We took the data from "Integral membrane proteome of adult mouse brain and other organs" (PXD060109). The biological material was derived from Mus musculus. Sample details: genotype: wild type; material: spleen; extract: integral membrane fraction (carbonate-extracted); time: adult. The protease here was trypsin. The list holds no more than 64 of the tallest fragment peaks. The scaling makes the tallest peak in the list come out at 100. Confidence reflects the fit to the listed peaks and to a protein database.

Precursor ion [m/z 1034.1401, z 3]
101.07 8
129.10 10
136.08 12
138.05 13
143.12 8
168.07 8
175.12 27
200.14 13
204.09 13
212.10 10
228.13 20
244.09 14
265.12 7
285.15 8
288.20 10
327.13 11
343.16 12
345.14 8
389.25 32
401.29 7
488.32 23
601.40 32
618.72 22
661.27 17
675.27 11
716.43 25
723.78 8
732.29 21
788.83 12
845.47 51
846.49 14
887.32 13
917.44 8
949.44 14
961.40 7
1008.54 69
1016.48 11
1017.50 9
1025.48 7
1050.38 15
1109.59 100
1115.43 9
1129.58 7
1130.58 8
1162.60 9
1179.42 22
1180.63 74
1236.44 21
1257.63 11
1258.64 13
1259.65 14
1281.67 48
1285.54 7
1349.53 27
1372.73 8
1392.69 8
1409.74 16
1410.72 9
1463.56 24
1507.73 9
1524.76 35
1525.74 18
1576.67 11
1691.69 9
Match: AGM(ox)EEDHTYEGLNIDQTATYEDIVTLR 99%
Modified residues: oxidation on M3
Calculated monoisotopic mass: 3099.3979 Da
Precursor mass error: +0.2 ppm
Matched intensity: 81%
From protein: B-cell antigen receptor complex-associated protein beta chain (Cd79b, P15530)
Position in protein: 187-213
Order taken from the database: A1-T8
Ion assignments:
1109.59 → y(9)
1180.63 → y(10)
1008.54 → y(8)
845.47 → y(7)
1281.67 → y(11)
1524.76 → y(13)
389.25 → y(3)
601.40 → y(5)
175.12 → y(1)
1349.53 → b(12)
716.43 → y(6)
1463.56 → b(13)
488.32 → y(4)
618.72 → b(11)++
1179.42 → b(10)
1236.44 → b(11)
732.29 → b(13)++
228.13 → internal-LN
1409.74 → y(12)
1050.38 → b(9)
244.09 → internal-DQ
200.14 → internal-LN-CO
887.32 → b(8)
788.83 → b(14)++
136.08 → immonium Y
343.16 → internal-NID
327.13 → internal-DQT-H2O
1576.67 → b(14)
675.27 → b(12)++
212.10 → b(3)-CH4SO
288.20 → y(2)
1507.73 → y(13)-NH3
1691.69 → b(15)
1115.43 → b(10)-CH4SO
1017.50 → y(18)-NH3++
1162.60 → y(10)-H2O
101.07 → a(2)
1392.69 → y(12)-NH3
285.15 → internal-GLN
345.14 → internal-DQT
723.78 → b(13)-NH3++
265.12 → internal-TY
1285.54 → b(12)-CH4SO